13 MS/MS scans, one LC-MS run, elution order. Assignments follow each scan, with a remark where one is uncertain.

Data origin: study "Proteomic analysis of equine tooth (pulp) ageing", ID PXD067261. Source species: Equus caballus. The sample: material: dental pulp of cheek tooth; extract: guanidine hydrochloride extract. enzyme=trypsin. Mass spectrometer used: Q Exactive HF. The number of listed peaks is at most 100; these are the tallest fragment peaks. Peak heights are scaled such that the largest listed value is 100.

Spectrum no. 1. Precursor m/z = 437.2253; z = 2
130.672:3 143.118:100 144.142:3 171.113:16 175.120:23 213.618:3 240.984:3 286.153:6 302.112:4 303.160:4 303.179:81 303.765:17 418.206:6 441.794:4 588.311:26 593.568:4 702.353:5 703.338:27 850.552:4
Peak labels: y1 at 175.120; y2 at 303.179; y3 at 418.206; y5 at 588.311; y6 at 703.338; b2 at 171.113; y2-NH3 at 286.153; a2 at 143.118
Match: AVDGLN(+0.98)QR - near certain
Modifications: deamidation on N6 | Theoretical neutral mass: 872.4352 Da | Precursor error: +1.0 ppm | Bonds covered: 5 of 7 | Residues the ladder does not order: A1-V2, G4-L5

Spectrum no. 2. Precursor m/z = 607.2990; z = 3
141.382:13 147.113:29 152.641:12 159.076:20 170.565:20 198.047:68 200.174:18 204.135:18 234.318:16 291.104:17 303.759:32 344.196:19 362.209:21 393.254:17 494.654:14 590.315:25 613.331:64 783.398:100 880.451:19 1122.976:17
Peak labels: y1 at 147.113; y2 at 204.135; y7 at 613.331; y9 at 783.398; y10 at 880.451; b2 at 159.076
Match: TGP(+15.99)P(+15.99)GPSGISGPP(+15.99)GPP(+15.99)GAAGK - long shot / TGPP(+15.99)GP(+15.99)SGISGPP(+15.99)GPP(+15.99)GAAGK - long shot
The site of the modification is ambiguous.

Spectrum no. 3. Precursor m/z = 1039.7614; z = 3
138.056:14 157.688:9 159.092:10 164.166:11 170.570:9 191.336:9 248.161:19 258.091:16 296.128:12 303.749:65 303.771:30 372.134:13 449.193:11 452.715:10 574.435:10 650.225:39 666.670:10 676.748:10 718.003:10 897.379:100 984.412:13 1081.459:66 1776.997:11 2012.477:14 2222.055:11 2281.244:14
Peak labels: y2 at 248.161; y8 at 897.379; y8++ at 449.193; y9 at 984.412; y10 at 1081.459; internal PC(+57.02)N at 372.134; internal PGGC(+57.02)YD at 650.225
Match: GDPC(+57.02)NTIC(+57.02)C(+57.02)REDLNSQNPSPGGC(+57.02)YDTK picked at isotope +2 - long shot / GDPC(+57.02)NTIC(+57.02)C(+57.02)REDLN(+0.98)SQNPSPGGC(+57.02)YDTK picked at isotope +1 - long shot / GDPC(+57.02)N(+0.98)TIC(+57.02)C(+57.02)REDLNSQNPSPGGC(+57.02)YDTK picked at isotope +1 - long shot / GDPC(+57.02)NTIC(+57.02)C(+57.02)REDLNSQN(+0.98)PSPGGC(+57.02)YDTK picked at isotope +1 - long shot
The extra dalton could be deamidation or an isotope peak.

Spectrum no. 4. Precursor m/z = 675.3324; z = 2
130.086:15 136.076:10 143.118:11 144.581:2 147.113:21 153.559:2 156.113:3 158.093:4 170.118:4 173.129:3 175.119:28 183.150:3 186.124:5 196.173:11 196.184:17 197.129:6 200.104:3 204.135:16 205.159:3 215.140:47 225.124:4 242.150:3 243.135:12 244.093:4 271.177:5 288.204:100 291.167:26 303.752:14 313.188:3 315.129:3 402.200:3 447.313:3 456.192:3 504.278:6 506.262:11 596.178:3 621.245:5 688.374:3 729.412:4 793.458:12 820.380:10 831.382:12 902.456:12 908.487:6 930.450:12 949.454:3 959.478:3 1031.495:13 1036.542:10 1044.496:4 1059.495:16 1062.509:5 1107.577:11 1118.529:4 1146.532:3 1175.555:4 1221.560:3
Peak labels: y1 at 147.113; y2 at 204.135; y3 at 291.167; y7 at 729.412; b5 at 621.245; b7 at 831.382; b8 at 930.450; b9 at 1059.495; b10 at 1146.532; y1-NH3 at 130.086; y2-H2O at 186.124; y4-H2O at 402.200; a8 at 902.456; a9 at 1031.495; a10 at 1118.529; Y immonium at 136.076
Match: C(+39.99)TGYRPIVESGK - toss-up

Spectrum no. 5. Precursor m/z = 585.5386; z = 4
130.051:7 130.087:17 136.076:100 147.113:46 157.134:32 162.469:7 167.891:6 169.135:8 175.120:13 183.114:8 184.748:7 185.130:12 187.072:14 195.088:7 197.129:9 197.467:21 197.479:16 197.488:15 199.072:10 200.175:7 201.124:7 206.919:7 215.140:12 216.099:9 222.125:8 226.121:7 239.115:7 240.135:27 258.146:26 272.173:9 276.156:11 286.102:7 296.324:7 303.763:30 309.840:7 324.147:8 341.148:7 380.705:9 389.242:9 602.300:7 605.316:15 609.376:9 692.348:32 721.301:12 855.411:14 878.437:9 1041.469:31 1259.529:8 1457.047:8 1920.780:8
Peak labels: y1 at 147.113; y2 at 276.156; y3 at 389.242; y5 at 605.316; y6 at 692.348; y7 at 855.411; y9 at 1041.469; b2 at 258.146; y1-NH3 at 130.087; b2-H2O at 240.135; b5-H2O at 609.376; internal GE at 187.072; Y immonium at 136.076
Match: EKQLKDNEN(+0.98)VVGEYSSELEK - toss-up / EKQLKDN(+0.98)ENVVGEYSSELEK - long shot
Protein match: Fibrinogen beta chain (FGB, F6PH38) | Residues: 163-182

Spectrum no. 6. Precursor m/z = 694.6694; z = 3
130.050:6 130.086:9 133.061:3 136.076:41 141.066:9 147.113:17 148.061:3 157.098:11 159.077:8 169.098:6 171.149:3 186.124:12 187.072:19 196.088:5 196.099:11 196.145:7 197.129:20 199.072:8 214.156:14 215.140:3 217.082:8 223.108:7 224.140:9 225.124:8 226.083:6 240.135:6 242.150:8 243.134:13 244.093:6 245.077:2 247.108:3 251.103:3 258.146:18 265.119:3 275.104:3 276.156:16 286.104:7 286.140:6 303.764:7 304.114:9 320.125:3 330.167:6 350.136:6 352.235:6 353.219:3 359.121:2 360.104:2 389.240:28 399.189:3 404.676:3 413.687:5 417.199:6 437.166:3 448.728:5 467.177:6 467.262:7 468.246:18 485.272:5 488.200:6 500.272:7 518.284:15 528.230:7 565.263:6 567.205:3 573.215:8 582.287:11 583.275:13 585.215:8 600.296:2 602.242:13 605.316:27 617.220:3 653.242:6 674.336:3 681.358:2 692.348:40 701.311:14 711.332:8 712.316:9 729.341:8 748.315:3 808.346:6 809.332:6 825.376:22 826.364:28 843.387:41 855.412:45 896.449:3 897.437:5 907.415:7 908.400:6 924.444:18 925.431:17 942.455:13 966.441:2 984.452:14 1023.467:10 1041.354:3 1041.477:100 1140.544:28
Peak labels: y1 at 147.113; y2 at 276.156; y3 at 389.240; y4 at 518.284; y5 at 605.316; y6 at 692.348; y7 at 855.412; y8 at 984.452; y9 at 1041.477; y10 at 1140.544; b2 at 242.150; b4 at 485.272; b5 at 600.296; b6 at 729.341; b7 at 843.387; b8 at 942.455; y1-NH3 at 130.086; y2-H2O at 258.146; y4-H2O at 500.272; y6-H2O at 674.336; y8-H2O at 966.441; y9-H2O at 1023.467; b2-H2O at 224.140; b2-NH3 at 225.124; b3-H2O at 352.235; b3-NH3 at 353.219; b4-H2O at 467.262; b4-NH3 at 468.246; b5-H2O at 582.287; b5-NH3 at 583.275; b6-H2O at 711.332; b6-NH3 at 712.316; b7-H2O at 825.376; b7-NH3 at 826.364; b7-NH3++ at 413.687; b8-H2O at 924.444; b8-NH3 at 925.431; a2 at 214.156; internal VG at 157.098; internal GE-CO at 159.077; internal GE at 187.072; internal SE-H2O at 199.072; internal EL-CO at 215.140; internal SE at 217.082; internal YS-CO at 223.108; internal EN-H2O at 226.083; internal EL at 243.134; internal EN at 244.093; internal N(+0.98)E at 245.077; internal YS at 251.103; internal SSE-H2O at 286.104; internal VGE at 286.140; internal SSE at 304.114; internal SEL at 330.167; internal GEY at 350.136; internal N(+0.98)EN at 359.121; internal DN(+0.98)E at 360.104; internal SSEL at 417.199; internal GEYS at 437.166; internal EYSS at 467.177; internal KDN(+0.98)E at 488.200; Y immonium at 136.076
Match: QLKDN(+0.98)ENVVGEYSSELEK - near certain
Modifications: deamidation on N5 | Theoretical neutral mass: 2080.9801 Da | Precursor error: +3.0 ppm | Bonds covered: 15 of 17 | Protein match: Fibrinogen beta chain (FGB, F6PH38) | Residues: 165-182 | Residues the ladder does not order: Q1-L2, K3-D4

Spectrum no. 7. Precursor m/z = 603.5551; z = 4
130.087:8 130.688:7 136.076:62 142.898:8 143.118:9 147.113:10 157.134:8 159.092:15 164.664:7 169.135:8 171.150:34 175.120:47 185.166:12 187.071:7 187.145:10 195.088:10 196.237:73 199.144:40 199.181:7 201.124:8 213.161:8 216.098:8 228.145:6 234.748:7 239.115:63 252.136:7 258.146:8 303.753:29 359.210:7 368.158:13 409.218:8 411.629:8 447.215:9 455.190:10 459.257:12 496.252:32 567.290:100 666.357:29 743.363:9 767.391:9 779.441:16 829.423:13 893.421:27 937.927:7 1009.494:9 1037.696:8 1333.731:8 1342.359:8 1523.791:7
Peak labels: y1 at 175.120; y3 at 409.218; y4 at 496.252; y5 at 567.290; y6 at 666.357; y7 at 779.441; b2 at 239.115; b3 at 368.158; b4 at 455.190; y2-H2O at 228.145; internal LV-CO at 185.166; internal TV at 201.124; internal LV at 213.161; internal VAS at 258.146; Y immonium at 136.076
Match: THESPTVTVHSGPP(+15.99)GMLVASYAR picked at isotope +1 - likely / THESPTVTVHSGPPGM(+15.99)LVASYAR picked at isotope +1 - long shot
The site of the modification is ambiguous.

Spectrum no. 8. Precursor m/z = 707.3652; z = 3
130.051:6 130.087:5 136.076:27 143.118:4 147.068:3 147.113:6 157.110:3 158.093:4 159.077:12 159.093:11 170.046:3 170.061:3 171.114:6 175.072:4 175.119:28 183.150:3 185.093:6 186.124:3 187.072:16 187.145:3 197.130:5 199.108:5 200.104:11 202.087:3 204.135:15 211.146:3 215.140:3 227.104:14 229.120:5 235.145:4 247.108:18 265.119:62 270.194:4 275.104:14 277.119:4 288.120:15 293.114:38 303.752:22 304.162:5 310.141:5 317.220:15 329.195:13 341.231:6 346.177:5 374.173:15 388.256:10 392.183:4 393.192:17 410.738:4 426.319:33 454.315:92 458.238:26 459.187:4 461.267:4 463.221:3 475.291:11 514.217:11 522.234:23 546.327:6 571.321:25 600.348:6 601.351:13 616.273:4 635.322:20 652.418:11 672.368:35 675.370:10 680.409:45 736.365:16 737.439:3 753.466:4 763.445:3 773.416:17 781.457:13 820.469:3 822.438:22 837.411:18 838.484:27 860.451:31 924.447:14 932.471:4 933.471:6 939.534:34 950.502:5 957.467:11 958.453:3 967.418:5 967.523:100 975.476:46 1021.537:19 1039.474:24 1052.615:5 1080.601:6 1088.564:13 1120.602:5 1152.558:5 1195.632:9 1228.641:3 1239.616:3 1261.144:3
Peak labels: y1 at 175.119; y3 at 393.192; y4 at 522.234; y5 at 635.322; y6 at 736.365; y7 at 837.411; y8 at 924.447; y9 at 1039.474; y10 at 1152.558; b2 at 270.194; b3 at 341.231; b4 at 454.315; b6 at 680.409; b7 at 781.457; b8 at 838.484; b9 at 967.523; b10 at 1080.601; b11 at 1195.632; y1-H2O at 157.110; y1-NH3 at 158.093; y3-CH4SO at 329.195; y4-CH4SO at 458.238; y5-CH4SO at 571.321; y6-CH4SO at 672.368; y7-CH4SO at 773.416; y8-CH4SO at 860.451; y9-CH4SO at 975.476; y10-CH4SO at 1088.564; b7-H2O at 763.445; b8-H2O at 820.469; b8-H2O++ at 410.738; b9-NH3 at 950.502; a4 at 426.319; a6 at 652.418; a7 at 753.466; a9 at 939.534; a10 at 1052.615; internal ETG at 288.120; internal PETGE at 514.217
Match: RLALPETGELDSTTLEAM(+15.99)R picked at isotope +1 - near certain
Modifications: oxidation on M18 | Theoretical neutral mass: 2118.0627 Da | Bonds covered: 15 of 18 | Residues the ladder does not order: R1-L2, P5-E6, A17-M18

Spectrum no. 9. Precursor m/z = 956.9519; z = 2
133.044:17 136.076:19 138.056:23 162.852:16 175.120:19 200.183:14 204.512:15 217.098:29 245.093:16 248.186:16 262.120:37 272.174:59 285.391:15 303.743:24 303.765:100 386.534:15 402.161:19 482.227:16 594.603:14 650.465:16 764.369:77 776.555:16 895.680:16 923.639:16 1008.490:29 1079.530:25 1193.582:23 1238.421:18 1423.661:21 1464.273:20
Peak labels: y1 at 175.120; y6 at 764.369; y8 at 1008.490; y9 at 1079.530; y10 at 1193.582; y12 at 1423.661; b2 at 262.120; b2-NH3 at 245.093
Match: FNLDTENAMIFQENAR - very likely
Modifications: none | Theoretical neutral mass: 1911.8785 Da | Precursor error: +5.6 ppm | Bonds covered: 7 of 15 | Protein match: Integrin subunit alpha M (ITGAM, F7ASK6) | Residues: 45-60 | Residues the ladder does not order: F1-N2, L3-D4, T5-E6, M9-I10, F11-A15

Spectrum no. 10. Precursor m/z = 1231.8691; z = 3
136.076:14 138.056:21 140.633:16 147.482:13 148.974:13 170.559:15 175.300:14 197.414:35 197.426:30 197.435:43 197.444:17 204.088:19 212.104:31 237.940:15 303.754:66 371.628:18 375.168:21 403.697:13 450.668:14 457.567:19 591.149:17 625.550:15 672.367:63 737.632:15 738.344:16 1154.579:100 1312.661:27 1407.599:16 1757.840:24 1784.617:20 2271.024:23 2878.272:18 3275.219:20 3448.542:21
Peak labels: y6 at 672.367; y10 at 1154.579; y12 at 1312.661; y16 at 1757.840; internal PNY at 375.168; Y immonium at 136.076
Match: DGPMC(+57.02)M(+15.99)FDNQGGAPNYYPNSFSAPEQQPSALER picked at isotope +2 - long shot / DGPM(+15.99)C(+57.02)MFDNQGGAPNYYPNSFSAPEQQPSALER picked at isotope +2 - long shot / DGP(+15.99)MC(+57.02)MFDNQGGAPNYYPNSFSAPEQQPSALER picked at isotope +2 - long shot / DGPMC(+57.02)MFDNQGGAP(+15.99)NYYPNSFSAPEQQPSALER picked at isotope +2 - long shot
The site of the modification is ambiguous.

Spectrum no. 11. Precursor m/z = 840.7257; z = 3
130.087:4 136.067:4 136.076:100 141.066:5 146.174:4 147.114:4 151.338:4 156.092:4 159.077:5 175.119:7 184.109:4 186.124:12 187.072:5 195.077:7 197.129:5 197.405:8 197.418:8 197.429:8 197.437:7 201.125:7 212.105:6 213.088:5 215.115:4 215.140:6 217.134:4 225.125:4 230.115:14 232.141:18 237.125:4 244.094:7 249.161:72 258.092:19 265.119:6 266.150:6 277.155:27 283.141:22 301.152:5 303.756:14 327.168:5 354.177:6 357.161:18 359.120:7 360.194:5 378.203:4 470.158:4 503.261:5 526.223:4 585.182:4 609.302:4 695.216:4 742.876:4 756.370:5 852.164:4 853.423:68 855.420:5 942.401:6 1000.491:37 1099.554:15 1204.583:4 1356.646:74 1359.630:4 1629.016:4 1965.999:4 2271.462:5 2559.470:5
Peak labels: y1 at 175.119; y2 at 232.141; y5 at 609.302; y6 at 756.370; y7 at 853.423; y8 at 1000.491; y9 at 1099.554; y11 at 1356.646; y12++ at 742.876; b2 at 277.155; b3 at 378.203; y2-NH3 at 215.115; y15-H2O++ at 855.420; b3-H2O at 360.194; a2 at 249.161; internal N(+0.98)A-CO at 159.077; internal GK at 186.124; internal N(+0.98)A at 187.072; internal TQ-H2O at 212.105; internal TQ at 230.115; internal YT-CO at 237.125; internal QD at 244.094; internal PC(+57.02) at 258.092; internal YT at 265.119; internal DGK at 301.152; internal PC(+57.02)V at 357.161; internal DGN(+0.98)A at 359.120; Y immonium at 136.076
Match: LYTQDGN(+0.98)ADGKPC(+57.02)VFPFTFEGR - likely / LYTQDGNADGKPC(+57.02)VFPFTFEGR picked at isotope +1 - long shot / LYTQ(+0.98)DGNADGKPC(+57.02)VFPFTFEGR - long shot
The extra dalton could be deamidation or an isotope peak.

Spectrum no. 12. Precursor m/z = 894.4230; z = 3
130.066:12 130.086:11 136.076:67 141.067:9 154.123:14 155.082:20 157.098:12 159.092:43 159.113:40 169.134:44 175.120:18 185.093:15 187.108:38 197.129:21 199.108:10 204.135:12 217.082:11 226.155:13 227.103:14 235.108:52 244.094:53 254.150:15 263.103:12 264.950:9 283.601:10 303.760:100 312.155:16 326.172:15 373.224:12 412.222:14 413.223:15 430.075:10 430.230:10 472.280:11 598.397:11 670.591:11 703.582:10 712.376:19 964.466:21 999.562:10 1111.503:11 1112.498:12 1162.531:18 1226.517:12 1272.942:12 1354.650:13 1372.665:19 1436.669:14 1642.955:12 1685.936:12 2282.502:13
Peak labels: y1 at 175.120; y5 at 712.376; y7 at 964.466; y8 at 1111.503; y9 at 1226.517; y11 at 1436.669; b2 at 187.108; y9-CH4SO at 1162.531; y11-CH4SO at 1372.665; a2 at 159.113; internal PGV at 254.150; internal PVD at 312.155; internal PLD at 326.172; Y immonium at 136.076; y8 iso1 at 1112.498
Match: SVSPVDQMFPGVPLDM(+15.99)HDVFQYR picked at isotope +1 - likely / SVSPVDQ(+0.98)MFPGVPLDM(+15.99)HDVFQYR - long shot
The extra dalton could be deamidation or an isotope peak.

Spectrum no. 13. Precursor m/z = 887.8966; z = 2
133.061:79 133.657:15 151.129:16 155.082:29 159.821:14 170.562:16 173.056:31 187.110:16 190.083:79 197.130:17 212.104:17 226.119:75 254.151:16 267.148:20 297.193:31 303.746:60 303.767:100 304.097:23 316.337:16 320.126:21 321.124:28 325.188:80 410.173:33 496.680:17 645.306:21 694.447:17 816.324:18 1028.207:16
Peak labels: y1 at 133.061; y2 at 190.083; y3 at 321.124; y7 at 645.306; b3 at 410.173; b7 at 816.324; y2-NH3 at 173.056; y3-NH3 at 304.097; a2 at 267.148; internal PGA at 226.119; internal FGD at 320.126; internal PGAV at 325.188
Match: FFDSFGDLSNPGAVMGN - very likely
Modifications: none | Theoretical neutral mass: 1773.7668 Da | Precursor error: +6.7 ppm | Bonds covered: 6 of 16 | Protein match: Hemoglobin subunit beta (HBB, P02062) | Residues: 41-57 | Residues the ladder does not order: F1-D3, S4-D7, L8-N10, P11-V14